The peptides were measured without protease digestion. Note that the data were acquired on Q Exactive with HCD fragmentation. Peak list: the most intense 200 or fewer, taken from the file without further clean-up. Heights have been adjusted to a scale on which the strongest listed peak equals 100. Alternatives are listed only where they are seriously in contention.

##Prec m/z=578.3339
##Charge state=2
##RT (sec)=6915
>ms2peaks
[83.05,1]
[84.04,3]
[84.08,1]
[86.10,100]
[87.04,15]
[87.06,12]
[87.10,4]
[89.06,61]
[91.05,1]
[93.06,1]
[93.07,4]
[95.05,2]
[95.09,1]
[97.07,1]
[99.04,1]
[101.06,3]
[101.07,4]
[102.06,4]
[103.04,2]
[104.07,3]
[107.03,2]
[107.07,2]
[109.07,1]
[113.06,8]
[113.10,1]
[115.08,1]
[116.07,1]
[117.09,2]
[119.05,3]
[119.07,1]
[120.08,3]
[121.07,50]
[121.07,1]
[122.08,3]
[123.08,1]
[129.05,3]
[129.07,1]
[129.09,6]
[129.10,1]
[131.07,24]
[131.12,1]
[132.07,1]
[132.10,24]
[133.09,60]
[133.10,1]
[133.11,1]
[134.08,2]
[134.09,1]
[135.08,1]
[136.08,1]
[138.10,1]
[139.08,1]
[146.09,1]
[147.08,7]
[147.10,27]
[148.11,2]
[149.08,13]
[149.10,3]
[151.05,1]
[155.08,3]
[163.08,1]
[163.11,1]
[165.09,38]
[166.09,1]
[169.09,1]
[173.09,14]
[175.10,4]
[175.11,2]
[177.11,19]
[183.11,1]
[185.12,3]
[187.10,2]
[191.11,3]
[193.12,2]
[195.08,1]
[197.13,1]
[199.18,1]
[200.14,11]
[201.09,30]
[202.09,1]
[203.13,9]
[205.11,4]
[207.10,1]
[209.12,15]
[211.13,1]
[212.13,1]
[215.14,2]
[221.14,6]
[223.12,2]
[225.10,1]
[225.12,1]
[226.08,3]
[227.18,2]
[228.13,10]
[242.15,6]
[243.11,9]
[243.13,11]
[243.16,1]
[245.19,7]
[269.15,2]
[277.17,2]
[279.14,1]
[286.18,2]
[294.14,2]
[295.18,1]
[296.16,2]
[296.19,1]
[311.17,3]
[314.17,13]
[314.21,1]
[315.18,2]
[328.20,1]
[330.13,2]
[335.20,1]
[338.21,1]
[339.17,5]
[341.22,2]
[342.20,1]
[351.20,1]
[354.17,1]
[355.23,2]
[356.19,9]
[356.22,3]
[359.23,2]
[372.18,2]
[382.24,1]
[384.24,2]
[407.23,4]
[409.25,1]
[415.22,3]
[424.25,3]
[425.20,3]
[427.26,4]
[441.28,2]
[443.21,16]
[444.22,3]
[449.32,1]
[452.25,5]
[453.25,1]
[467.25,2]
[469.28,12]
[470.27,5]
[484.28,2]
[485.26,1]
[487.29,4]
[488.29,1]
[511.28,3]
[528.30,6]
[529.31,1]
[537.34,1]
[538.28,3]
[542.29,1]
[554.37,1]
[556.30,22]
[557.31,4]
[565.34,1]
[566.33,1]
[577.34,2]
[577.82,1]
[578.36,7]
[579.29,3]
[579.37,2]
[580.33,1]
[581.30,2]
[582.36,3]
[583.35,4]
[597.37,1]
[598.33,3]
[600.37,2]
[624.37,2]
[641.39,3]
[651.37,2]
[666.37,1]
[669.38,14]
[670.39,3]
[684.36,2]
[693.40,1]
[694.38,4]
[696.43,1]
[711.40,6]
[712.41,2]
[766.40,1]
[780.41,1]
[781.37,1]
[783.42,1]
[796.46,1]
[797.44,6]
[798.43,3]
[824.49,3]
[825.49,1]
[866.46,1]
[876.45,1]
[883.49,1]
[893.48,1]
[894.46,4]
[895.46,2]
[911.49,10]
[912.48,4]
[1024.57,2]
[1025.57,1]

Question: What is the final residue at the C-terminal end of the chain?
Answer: Leucine or isoleucine, written L/I.

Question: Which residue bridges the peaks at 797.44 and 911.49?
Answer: The spacing of 114.05 matches asparagine (N), whose residue mass is 114.04.

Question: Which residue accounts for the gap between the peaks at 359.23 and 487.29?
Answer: The peaks are 128.06 apart, matching glutamine (Q) with residue mass 128.06.

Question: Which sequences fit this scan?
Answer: AEIELLQNLL
Match probability: 99%
Also possible: none

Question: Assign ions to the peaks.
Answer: immonium E-H2O (84.04) | immonium L/I (86.10) | immonium N (87.06) | immonium L/I M+1 (87.10) | immonium Q (101.07) | immonium E (102.06) | y1 (132.10) | y1 M+1 (133.11) | a2 (173.09) | b2 (201.09) | b2 M+1 (202.09) | y2-H2O (227.18) | y2 (245.19) | a3 (286.18) | b3-H2O (296.16) | b3 (314.17) | b3 M+1 (315.18) | y3-H2O (341.22) | y3-NH3 (342.20) | int EIE-H2O (354.17) | int LLQ (355.23) | int LQN (356.19) | y3 (359.23) | int EIE (372.18) | a4 (415.22) | b4-H2O (425.20) | b4 (443.21) | b4 M+1 (444.22) | y4-H2O (469.28) | y4-NH3 (470.27) | int ELLQ (484.28) | int EIEL (485.26) | y4 (487.29) | y4 M+1 (488.29) | a5 (528.30) | b5-H2O (538.28) | b5 (556.30) | b5 M+1 (557.31) | y5-NH3 (583.35) | y5 (600.37) | a6 (641.39) | b6-H2O (651.37) | b6 (669.38) | b6 M+1 (670.39) | y6-NH3 (696.43) | b7-NH3 (780.41) | b7 (797.44) | y7-H2O (824.49) | a8 (883.49) | b8-H2O (893.48) | b8-NH3 (894.46) | b8-NH3 M+1 (895.46) | b8 (911.49) | b8 M+1 (912.48) | b9 (1024.57) | b9 M+1 (1025.57)

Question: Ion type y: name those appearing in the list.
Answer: y1, y2, y3, y4 and y5.

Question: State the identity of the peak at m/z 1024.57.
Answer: m/z 1024.57 is due to b9, that is, the first 9 residues (AEIELLQNL), charge 1+.

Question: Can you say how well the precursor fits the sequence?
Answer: -1.2 ppm, based on a calculated m/z of 578.3346.